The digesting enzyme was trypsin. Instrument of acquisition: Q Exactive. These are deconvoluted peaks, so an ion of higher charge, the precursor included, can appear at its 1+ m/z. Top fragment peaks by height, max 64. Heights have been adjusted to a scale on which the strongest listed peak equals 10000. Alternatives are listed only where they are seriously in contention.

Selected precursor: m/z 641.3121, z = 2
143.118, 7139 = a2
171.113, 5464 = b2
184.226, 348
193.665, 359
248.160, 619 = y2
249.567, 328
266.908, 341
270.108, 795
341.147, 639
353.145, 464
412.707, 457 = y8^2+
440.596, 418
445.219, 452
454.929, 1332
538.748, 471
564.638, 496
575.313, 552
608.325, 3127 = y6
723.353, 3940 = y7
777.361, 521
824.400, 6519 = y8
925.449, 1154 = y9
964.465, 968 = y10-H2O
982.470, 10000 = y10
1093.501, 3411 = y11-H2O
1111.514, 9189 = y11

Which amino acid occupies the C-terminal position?
K, that is, lysine.

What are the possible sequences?
1) AVEGTTDSSSVTK | 0.99

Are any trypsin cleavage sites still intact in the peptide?
Missed sites: 0.

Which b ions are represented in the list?
b2.